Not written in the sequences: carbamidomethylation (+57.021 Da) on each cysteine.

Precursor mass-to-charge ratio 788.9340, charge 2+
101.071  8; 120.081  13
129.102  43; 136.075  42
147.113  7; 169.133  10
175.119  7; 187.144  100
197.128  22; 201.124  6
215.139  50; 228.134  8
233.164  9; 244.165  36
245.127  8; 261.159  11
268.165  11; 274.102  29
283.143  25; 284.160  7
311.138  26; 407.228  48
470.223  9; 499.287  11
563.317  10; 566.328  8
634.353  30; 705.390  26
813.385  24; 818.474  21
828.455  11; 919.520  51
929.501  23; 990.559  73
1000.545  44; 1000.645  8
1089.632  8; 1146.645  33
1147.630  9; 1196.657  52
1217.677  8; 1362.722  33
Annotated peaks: y1-H2O at 129.102; immonium Y at 136.075; y1 at 147.113; a2 at 187.144; b2-H2O at 197.128; int. LS at 201.124; b2 at 215.139; int. GVA at 228.134; y2 at 244.165; int. SEG at 274.102; b3-H2O at 284.160; y3 at 407.228; b5-H2O at 470.223; y5 at 563.317; y6 at 634.353; y7 at 705.390; y8 at 818.474; y9 at 919.520; y10 at 990.559; y11 at 1089.632; y12 at 1146.645; y14 at 1362.722
Sequence: TLSEGVATLAAGVYPK (0.99)
PTMs: none
Molecular formula: C71H117N17O23
Mass error: +1.7 ppm
Matched intensity: 68%
Backbone bonds with an ion: 12 of 15
Measured neutral mass: 1575.853 Da
Order not fixed by the main ion series: T1-L2, S3-E4, G12-V13

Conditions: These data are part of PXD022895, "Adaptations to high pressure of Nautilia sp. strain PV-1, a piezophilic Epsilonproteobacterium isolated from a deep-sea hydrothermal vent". In terms of species, the sample is from Nautilia sp. PV-1. Proteins were digested with trypsin. Mass spectrometer: Q Exactive HF.